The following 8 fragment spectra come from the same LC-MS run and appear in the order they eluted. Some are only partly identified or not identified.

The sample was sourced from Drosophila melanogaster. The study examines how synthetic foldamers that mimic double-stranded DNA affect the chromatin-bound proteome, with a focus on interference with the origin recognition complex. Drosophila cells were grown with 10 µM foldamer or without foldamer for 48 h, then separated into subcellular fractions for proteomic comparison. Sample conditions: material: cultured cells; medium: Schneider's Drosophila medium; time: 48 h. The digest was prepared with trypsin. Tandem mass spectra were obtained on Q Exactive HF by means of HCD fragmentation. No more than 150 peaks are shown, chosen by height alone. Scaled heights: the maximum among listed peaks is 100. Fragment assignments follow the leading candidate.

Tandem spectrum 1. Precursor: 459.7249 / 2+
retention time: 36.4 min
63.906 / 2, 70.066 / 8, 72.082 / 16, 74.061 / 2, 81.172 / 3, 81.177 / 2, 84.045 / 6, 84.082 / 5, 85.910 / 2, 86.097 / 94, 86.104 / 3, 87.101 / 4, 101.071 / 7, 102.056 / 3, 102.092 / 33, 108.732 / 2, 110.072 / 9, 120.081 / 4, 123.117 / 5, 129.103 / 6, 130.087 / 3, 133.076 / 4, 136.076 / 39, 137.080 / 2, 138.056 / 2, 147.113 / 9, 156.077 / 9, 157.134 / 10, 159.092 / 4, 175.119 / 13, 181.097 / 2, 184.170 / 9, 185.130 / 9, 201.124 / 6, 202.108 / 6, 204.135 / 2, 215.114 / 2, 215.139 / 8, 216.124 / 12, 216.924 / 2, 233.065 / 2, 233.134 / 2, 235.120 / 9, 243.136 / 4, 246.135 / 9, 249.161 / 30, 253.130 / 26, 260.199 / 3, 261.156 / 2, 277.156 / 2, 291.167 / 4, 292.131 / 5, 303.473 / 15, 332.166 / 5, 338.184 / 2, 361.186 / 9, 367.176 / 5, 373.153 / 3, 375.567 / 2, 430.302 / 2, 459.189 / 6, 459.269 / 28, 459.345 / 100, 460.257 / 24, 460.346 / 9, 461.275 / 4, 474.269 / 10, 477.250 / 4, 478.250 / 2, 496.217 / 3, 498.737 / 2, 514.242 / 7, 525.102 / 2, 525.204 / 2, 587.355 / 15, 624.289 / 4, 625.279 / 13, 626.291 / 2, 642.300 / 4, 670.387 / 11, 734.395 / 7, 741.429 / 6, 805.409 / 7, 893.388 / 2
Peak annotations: 156.08 -> y1, 253.13 -> y2, 367.18 -> y3, 514.24 -> y4, 642.30 -> y5, 277.16 -> b2, 235.12 -> y2-18, 625.28 -> y5-17, 249.16 -> a2, 292.13 -> internal-YQ, 70.07 -> P immonium, 84.05 -> Q-17 immonium, 86.10 -> L/I immonium, 101.07 -> Q immonium, 110.07 -> H immonium, 120.08 -> F immonium, 136.08 -> Y immonium, 87.10 -> L/I immonium M+1, 137.08 -> Y immonium M+1
Top candidate: LYQFNPH (confidence 80%)

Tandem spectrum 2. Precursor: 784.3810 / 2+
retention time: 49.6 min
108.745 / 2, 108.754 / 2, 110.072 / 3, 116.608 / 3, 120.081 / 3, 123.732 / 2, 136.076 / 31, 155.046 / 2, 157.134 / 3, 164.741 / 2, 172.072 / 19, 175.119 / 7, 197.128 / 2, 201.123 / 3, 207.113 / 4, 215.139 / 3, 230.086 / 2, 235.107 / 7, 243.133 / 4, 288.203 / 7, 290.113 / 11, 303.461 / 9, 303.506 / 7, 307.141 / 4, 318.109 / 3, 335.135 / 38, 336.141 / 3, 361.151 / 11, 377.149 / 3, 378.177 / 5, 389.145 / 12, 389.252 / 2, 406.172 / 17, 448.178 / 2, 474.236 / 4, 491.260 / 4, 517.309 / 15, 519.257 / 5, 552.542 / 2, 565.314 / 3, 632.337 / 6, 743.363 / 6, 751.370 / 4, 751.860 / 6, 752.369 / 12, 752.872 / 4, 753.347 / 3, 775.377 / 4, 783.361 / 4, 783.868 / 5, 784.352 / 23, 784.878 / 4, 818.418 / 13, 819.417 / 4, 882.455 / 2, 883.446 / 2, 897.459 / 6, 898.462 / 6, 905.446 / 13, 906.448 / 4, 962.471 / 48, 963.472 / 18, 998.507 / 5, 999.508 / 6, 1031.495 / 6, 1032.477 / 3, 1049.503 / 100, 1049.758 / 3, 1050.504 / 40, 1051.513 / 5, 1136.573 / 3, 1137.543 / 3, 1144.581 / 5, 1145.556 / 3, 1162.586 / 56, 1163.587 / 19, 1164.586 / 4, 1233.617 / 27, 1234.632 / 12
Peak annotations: 175.12 -> y1, 288.20 -> y2, 389.25 -> y3, 517.31 -> y4, 632.34 -> y5, 818.42 -> y6, 905.45 -> y7, 962.47 -> y8, 1049.50 -> y9, 1162.59 -> y10, 1233.62 -> y11, 172.07 -> b2, 335.14 -> b3, 406.17 -> b4, 519.26 -> b5, 1031.50 -> y9-18, 1032.48 -> y9-17, 1144.58 -> y10-18, 1145.56 -> y10-17, 155.05 -> b2-17, 318.11 -> b3-17, 389.15 -> b4-17, 307.14 -> a3, 378.18 -> a4, 491.26 -> a5, 775.38 -> precursor-18(2+), 197.13 -> internal-TL-18, 201.12 -> internal-LS, 207.11 -> internal-YA-28, 215.14 -> internal-TL, 235.11 -> internal-YA, 136.08 -> Y immonium, 336.14 -> b3 M+1, 819.42 -> y6 M+1, 906.45 -> y7 M+1, 963.47 -> y8 M+1, 1050.50 -> y9 M+1, 1051.51 -> y9 M+2, 1163.59 -> y10 M+1, 1164.59 -> y10 M+2
Top candidate: GNYALSGSWDQTLR (confidence 99%)
Theoretical neutral mass: 1566.7427 Da; Protein match: Small ribosomal subunit protein RACK1 (Rack1, O18640); Protein's organism: Drosophila melanogaster; Residues whose order the peaks leave open: G1-N2

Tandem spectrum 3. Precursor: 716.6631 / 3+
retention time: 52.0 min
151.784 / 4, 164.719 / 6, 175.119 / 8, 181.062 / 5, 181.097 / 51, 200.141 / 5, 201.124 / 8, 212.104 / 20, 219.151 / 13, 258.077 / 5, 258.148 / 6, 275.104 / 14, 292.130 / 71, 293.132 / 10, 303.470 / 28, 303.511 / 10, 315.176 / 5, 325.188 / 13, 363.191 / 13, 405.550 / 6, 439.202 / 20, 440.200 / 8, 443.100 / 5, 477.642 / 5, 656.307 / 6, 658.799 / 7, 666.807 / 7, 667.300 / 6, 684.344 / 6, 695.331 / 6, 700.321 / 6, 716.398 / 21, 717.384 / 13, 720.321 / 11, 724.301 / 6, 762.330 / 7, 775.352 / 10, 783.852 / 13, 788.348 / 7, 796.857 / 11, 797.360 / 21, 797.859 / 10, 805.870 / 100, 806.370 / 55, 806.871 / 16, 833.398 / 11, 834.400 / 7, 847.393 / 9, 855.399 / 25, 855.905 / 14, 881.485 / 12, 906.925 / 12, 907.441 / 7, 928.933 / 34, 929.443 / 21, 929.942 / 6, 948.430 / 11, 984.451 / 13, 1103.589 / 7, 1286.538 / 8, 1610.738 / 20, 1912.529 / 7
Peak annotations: 363.19 -> y3, 720.32 -> y6, 833.40 -> y7, 1286.54 -> y11, 700.32 -> y12(2+), 1610.74 -> y14, 805.87 -> y14(2+), 855.40 -> y15(2+), 928.93 -> y16(2+), 292.13 -> b2, 439.20 -> b3, 258.15 -> y2-18, 796.86 -> y14-18(2+), 797.36 -> y14-17(2+), 984.45 -> y17-17(2+), 275.10 -> b2-17, 212.10 -> internal-PN, 325.19 -> internal-PNI, 293.13 -> b2 M+1, 797.86 -> y14-17(2+) M+1, 806.37 -> y14(2+) M+1, 806.87 -> y14(2+) M+2, 834.40 -> y7 M+1, 855.91 -> y15(2+) M+1
Top candidate: YQFVPNINTTDLNENSEK with a sodium ion in place of a proton (+21.982 Da) (unlocalised) (confidence 40%)

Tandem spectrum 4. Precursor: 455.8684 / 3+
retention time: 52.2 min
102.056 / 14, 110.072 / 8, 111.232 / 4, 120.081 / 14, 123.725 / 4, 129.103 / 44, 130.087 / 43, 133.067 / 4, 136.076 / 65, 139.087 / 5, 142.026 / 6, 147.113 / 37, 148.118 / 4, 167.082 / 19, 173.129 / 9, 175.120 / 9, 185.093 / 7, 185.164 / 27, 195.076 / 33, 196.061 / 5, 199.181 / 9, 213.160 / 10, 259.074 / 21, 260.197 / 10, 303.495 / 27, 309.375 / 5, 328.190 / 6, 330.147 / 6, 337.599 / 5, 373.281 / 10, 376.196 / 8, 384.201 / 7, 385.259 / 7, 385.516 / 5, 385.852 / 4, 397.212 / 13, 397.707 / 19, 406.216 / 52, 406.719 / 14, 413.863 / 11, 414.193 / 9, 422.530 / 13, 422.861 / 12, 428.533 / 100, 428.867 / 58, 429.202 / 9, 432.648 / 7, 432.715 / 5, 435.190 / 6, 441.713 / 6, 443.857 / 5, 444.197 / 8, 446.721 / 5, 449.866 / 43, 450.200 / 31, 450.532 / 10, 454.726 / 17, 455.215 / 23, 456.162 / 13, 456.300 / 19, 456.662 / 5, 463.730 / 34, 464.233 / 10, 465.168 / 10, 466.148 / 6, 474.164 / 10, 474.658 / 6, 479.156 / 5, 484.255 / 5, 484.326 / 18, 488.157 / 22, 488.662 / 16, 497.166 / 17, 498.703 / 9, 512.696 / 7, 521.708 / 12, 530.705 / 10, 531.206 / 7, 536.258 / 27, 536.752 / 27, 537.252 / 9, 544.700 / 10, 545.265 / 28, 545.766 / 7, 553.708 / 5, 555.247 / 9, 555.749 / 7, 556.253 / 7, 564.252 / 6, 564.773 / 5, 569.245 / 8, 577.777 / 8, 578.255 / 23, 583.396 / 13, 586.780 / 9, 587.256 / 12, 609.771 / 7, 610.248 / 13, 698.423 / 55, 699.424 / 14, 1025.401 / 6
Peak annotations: 147.11 -> y1, 260.20 -> y2, 373.28 -> y3, 406.22 -> y7(2+), 463.73 -> y8(2+), 545.27 -> y9(2+), 129.10 -> y1-18, 130.09 -> y1-17, 397.21 -> y7-18(2+), 397.71 -> y7-17(2+), 536.26 -> y9-18(2+), 536.75 -> y9-17(2+), 609.77 -> y10-18(2+), 259.07 -> b2-18, 102.06 -> a1, 449.87 -> precursor-18(3+), 136.08 -> Y immonium, 148.12 -> y1 M+1, 406.72 -> y7(2+) M+1, 450.20 -> precursor-18(3+) M+1, 450.53 -> precursor-18(3+) M+2, 464.23 -> y8(2+) M+1, 537.25 -> y9-17(2+) M+1, 545.77 -> y9(2+) M+1
Top candidate: EM[Oxidation]YDGITELIK plus a calcium ion in place of two protons (+37.947 Da), site not determined (confidence 90%)
Protein match: Arginine kinase 1 (Argk1, P48610); Protein's organism: Drosophila melanogaster

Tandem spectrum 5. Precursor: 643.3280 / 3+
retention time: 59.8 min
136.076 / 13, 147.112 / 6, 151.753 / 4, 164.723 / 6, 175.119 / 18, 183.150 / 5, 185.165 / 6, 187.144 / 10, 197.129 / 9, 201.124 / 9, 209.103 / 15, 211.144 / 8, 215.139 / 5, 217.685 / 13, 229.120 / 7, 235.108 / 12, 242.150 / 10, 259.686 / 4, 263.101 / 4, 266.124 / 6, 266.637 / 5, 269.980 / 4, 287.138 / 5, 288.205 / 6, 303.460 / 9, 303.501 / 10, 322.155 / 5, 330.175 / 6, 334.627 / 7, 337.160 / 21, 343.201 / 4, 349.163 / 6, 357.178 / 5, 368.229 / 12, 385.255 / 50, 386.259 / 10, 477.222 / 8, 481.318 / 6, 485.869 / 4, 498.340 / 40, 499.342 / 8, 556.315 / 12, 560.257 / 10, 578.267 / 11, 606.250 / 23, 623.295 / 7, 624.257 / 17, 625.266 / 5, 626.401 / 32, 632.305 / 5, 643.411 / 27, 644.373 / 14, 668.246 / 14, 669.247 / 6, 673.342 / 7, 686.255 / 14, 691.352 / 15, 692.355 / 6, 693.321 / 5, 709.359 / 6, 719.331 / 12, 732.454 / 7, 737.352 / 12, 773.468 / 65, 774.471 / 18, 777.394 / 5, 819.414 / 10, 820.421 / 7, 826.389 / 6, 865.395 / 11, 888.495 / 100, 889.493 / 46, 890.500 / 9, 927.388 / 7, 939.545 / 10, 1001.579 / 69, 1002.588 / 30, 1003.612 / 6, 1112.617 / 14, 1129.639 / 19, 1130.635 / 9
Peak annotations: no assignments
Top candidate: no reliable match

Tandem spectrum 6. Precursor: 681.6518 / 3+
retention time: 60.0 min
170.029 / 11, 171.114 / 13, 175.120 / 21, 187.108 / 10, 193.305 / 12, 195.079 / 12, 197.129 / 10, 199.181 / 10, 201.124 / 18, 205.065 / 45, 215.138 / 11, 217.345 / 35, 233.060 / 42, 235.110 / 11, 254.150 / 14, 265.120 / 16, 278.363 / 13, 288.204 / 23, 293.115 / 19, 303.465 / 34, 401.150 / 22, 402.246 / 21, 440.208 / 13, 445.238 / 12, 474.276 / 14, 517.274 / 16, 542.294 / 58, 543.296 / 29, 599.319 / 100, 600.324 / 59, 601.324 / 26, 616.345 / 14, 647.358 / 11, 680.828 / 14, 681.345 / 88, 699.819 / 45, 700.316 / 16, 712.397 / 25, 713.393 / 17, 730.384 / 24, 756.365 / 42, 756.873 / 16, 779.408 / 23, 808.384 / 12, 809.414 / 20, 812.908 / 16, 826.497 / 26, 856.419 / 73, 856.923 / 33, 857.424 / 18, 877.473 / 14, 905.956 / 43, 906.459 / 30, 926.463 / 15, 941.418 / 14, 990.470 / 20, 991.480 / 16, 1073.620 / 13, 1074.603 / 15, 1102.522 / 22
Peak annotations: 175.12 -> y1, 288.20 -> y2, 402.25 -> y3, 517.27 -> y4, 616.35 -> y5, 730.38 -> y6, 699.82 -> y12(2+), 756.37 -> y13(2+), 812.91 -> y14(2+), 856.42 -> y15(2+), 905.96 -> y16(2+), 233.06 -> b2, 599.32 -> y5-17, 401.15 -> b4-18, 205.07 -> a2, 187.11 -> internal-VS, 201.12 -> internal-SI, 600.32 -> y5-17 M+1, 601.32 -> y5-17 M+2, 700.32 -> y12(2+) M+1, 756.87 -> y13(2+) M+1, 856.92 -> y15(2+) M+1, 857.42 -> y15(2+) M+2, 906.46 -> y16(2+) M+1
Top candidate: AC[Carboxymethyl]VSILPDEGTFNVDNIR, carrying a sodium ion in place of a proton (+21.982 Da) at an undetermined site (confidence 40%)

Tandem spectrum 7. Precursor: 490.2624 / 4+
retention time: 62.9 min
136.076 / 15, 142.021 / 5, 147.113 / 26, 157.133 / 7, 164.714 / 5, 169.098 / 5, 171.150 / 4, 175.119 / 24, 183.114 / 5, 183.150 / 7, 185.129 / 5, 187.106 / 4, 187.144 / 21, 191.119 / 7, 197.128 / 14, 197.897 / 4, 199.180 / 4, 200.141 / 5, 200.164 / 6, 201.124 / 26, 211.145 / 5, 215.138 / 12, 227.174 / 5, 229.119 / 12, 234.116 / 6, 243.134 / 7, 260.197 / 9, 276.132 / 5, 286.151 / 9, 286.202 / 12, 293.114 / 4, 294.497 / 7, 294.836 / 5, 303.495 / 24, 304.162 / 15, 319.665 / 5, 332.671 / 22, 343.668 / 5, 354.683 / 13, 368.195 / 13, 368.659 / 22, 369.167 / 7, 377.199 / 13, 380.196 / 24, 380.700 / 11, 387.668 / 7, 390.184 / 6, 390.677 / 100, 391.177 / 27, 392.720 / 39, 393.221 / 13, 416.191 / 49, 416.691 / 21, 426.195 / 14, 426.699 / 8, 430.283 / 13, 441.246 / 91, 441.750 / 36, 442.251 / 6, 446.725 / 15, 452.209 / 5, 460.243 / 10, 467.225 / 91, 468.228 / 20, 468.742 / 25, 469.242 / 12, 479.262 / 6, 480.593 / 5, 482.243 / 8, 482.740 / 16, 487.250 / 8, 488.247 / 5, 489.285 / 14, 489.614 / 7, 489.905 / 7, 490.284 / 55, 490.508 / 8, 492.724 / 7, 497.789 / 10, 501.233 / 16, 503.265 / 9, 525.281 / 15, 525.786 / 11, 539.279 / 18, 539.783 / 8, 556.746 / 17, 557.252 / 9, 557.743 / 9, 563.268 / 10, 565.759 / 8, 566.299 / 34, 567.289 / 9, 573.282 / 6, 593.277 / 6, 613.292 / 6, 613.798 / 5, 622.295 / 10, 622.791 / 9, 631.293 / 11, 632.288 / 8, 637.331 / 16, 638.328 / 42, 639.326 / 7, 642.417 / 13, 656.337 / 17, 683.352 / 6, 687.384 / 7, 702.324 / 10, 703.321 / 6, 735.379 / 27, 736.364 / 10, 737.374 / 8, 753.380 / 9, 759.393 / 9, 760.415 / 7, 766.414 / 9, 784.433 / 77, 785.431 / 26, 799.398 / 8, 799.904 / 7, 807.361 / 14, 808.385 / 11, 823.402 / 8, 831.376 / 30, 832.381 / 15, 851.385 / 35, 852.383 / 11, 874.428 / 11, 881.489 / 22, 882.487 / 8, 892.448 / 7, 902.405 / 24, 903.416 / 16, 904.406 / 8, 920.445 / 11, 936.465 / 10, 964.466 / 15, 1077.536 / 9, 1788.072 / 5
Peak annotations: 147.11 -> y1, 460.24 -> y4, 687.38 -> y6, 784.43 -> y7, 392.72 -> y7(2+), 881.49 -> y8, 441.25 -> y8(2+), 294.50 -> y8(3+), 497.79 -> y9(2+), 215.14 -> b2, 851.39 -> b8, 964.47 -> b9, 1077.54 -> b10, 766.41 -> y7-18, 197.13 -> b2-18, 187.14 -> a2, 638.33 -> internal-PARPTD, 393.22 -> y7(2+) M+1, 441.75 -> y8(2+) M+1, 442.25 -> y8(2+) M+2, 639.33 -> internal-PARPTD M+1, 785.43 -> y7 M+1, 852.38 -> b8 M+1, 882.49 -> y8 M+1
Top candidate: TLIDALDAILPPARPTDK and a calcium ion in place of two protons (+37.947 Da), position not fixed by the fragments (confidence 40%)

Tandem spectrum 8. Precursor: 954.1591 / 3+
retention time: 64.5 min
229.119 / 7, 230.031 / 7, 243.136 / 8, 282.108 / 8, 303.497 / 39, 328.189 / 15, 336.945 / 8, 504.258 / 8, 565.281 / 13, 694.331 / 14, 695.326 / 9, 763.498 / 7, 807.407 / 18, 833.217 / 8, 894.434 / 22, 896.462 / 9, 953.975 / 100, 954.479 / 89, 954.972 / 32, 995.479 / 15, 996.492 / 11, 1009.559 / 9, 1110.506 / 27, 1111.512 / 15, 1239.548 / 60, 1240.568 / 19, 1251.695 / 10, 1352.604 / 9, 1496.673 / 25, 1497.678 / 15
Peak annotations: 565.28 -> y4, 807.41 -> y6, 894.43 -> y7, 995.48 -> y8, 1110.51 -> y9, 1239.55 -> y10, 1496.67 -> y13, 229.12 -> b2, 328.19 -> b3, 1009.56 -> b10, 1251.70 -> b12, 243.14 -> internal-LE, 1111.51 -> y9 M+1, 1497.68 -> y13 M+1
Top candidate: IDVLVNNAGILELGSIEN[Deamidated]TSLEQFDR (confidence 90%)
Theoretical neutral mass: 2859.4502 Da; Protein match: RE01652p (Dmel\CG12171, Q9VNF3); Protein's organism: Drosophila melanogaster; Residues whose order the peaks leave open: I1-D2, L4-I10, L11-E12, G14-I16, L21-E22, Q23-R26